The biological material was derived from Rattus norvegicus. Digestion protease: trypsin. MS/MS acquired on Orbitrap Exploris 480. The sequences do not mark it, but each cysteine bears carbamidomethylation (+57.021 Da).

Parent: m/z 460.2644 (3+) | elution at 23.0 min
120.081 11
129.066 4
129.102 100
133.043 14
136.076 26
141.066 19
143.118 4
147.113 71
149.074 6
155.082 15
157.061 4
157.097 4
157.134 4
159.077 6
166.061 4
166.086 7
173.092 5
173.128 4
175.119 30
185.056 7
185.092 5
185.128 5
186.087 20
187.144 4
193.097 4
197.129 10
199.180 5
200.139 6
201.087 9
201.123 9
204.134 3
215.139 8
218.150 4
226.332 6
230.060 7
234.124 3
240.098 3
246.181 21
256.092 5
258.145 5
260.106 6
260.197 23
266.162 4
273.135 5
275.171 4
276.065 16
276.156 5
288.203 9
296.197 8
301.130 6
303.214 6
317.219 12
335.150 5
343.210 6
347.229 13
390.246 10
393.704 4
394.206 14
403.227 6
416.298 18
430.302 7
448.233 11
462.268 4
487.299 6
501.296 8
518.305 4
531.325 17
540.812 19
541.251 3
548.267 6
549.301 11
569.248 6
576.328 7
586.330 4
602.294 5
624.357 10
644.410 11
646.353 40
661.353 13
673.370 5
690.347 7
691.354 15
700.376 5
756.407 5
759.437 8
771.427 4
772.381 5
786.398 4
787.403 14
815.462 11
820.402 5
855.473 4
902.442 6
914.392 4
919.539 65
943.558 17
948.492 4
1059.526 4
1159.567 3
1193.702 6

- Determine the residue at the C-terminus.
  Lysine, symbol K.

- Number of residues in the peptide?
  A total of 12 residues.

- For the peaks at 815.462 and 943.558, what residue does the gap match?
  Gap of 128.096 observed, consistent with residue mass 128.095 for lysine (K).

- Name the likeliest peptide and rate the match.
  ANLHKEQQLGLK (prob. 0.99)

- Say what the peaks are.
  y1-H2O 129.102 | y1 147.113 | b2 186.087 | y2 260.197 | y3 317.219 | y4 430.302 | y9 2+ 540.812 | y7 815.462 | y8 943.558 | y10 1193.702
Likely co-fragmented peptide: HYQGTVDKLCR, 3+, precursor 459.56. Ions: y1 175.119 | b2 301.130 | y2 335.150 | y3 448.233 | y4 576.328 | y5 691.354 | y8 948.492